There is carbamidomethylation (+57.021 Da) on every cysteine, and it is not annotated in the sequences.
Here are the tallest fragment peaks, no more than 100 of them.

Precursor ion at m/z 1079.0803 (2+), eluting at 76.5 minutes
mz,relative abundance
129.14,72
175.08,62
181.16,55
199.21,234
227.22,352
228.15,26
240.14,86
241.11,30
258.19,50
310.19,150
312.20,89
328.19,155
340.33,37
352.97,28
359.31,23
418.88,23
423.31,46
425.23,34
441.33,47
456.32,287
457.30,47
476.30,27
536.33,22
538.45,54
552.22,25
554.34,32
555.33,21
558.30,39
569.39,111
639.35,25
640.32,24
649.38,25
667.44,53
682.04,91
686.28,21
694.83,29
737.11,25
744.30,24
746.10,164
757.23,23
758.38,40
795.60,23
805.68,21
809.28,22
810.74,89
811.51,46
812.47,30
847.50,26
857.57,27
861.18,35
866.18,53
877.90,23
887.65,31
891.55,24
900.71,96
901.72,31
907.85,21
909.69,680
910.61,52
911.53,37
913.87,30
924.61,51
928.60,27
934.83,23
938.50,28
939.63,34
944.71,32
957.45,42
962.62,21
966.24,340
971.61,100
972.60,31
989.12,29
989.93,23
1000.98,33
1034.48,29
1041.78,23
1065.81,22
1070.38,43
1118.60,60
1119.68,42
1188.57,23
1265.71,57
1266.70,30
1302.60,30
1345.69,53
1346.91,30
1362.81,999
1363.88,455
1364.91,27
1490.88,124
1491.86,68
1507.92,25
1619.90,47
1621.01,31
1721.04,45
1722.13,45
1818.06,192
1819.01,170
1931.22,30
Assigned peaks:
y(11) 1362.81
y(15)++ 909.69
y(11) M+1 1363.88
b(2) 227.22
y(16)++ 966.24
a(2) 199.21
y(15) 1818.06
y(15) M+1 1819.01
y(12)++ or b(13)++ 746.10
y(12) or b(13) 1490.88
y(8) 971.61
y(15)-H2O++ 900.71
y(11)++ 682.04
y(13)++ or b(14)++ 810.74
y(2) 312.20
y(1) 175.08
y(9) 1118.60
y(10) 1265.71
y(11)-NH3 1345.69
y(7) 811.51
y(14) 1721.04
y(14) M+1 1722.13
y(9) M+1 1119.68
b(3) 340.33
y(14)++ 861.18
y(3) 425.23
y(8) M+1 972.60
y(7) M+1 812.47
y(10) M+1 1266.70
y(16) 1931.22
b(7) 795.60
Top candidate: IILPTEKPFFCGSELLHR
P(correct): 0.99
Chemical formula: C100H157N25O26S
Theoretical neutral mass: 2156.1452 Da
Mass error: +0.4 ppm
Explained intensity: 63%
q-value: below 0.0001
Protein's organism: Toxoplasma gondii
Observed mass: 2156.146 Da
Order not fixed by the main ion series: T5-K7, G12-L15

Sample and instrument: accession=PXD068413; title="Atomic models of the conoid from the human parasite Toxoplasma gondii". Taxon: Toxoplasma gondii. Proteins were proteolysed with trypsin. Note that the instrument was Orbitrap Eclipse. The fragment scans are low resolution (about ±0.5 m/z).